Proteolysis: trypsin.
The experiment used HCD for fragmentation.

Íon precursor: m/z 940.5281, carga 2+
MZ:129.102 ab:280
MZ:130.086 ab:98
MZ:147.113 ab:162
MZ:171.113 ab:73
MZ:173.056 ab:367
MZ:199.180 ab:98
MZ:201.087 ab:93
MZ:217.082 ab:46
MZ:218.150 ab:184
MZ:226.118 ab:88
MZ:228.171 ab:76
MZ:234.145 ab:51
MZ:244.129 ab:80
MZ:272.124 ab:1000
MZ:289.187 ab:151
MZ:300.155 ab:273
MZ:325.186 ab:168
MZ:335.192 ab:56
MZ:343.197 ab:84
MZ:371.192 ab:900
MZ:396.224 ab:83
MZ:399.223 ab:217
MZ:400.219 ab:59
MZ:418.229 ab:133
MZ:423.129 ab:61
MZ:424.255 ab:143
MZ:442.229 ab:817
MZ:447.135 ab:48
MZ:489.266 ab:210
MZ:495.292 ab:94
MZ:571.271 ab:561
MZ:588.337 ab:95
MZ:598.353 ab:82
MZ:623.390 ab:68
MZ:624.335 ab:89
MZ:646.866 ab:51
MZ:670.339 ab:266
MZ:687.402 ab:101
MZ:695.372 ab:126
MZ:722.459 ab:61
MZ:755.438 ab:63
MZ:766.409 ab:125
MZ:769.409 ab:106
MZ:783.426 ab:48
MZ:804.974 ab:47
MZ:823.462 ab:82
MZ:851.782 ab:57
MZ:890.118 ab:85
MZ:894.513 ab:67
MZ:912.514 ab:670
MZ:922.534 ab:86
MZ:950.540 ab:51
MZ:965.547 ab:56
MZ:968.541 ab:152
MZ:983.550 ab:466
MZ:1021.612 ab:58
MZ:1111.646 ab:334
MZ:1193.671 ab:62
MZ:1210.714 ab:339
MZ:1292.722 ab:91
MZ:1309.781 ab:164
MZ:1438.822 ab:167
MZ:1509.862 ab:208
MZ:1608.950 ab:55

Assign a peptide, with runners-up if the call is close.
- (carb)-EVVAEVVKAPQVVAEAAK [very high]

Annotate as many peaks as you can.
129.10 -> y1-H2O+ | 130.09 -> y1-NH3+ | 147.11 -> y1+ | 171.11 -> int VA | 173.06 -> b1+ | 201.09 -> int AE | 218.15 -> y2+ | 226.12 -> int PQ | 228.17 -> int VK | 244.13 -> a2+ | 272.12 -> b2+ | 289.19 -> y3+ | 300.16 -> int VAE | 325.19 -> int PQV | 343.20 -> a3+ | 371.19 -> b3+ | 396.22 -> int APQV | 399.22 -> int VVAE | 400.22 -> y4-H2O+ | 418.23 -> y4+ | 424.26 -> int PQVV | 442.23 -> b4+ | 489.27 -> y5+ | 495.29 -> int PQVVA | 571.27 -> b5+ | 588.34 -> y6+ | 624.34 -> int PQVVAE | 646.87 -> b12++ | 670.34 -> b6+ | 687.40 -> y7+ | 755.44 -> y15++ | 769.41 -> b7+ | 804.97 -> y16++ | 912.51 -> y9+ | 965.55 -> y10-H2O+ | 968.54 -> b9+ | 983.55 -> y10+ | 1111.65 -> y11+ | 1210.71 -> y12+ | 1292.72 -> b12+ | 1309.78 -> y13+ | 1438.82 -> y14+ | 1509.86 -> y15+

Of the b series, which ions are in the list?
b1, b2, b3, b4, b5, b6, b7, b9 and b12.

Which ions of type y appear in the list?
y1, y2, y3, y4, y5, y6, y7, y9, y10, y11, y12, y13, y14, y15 and y16.

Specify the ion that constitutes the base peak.
m/z 272.124 is identified as b2+, representing the first 2 residues (EV), charge 1+.

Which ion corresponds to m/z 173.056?
m/z 173.056 corresponds to b1+, i.e. the first residue (E), charge 1+.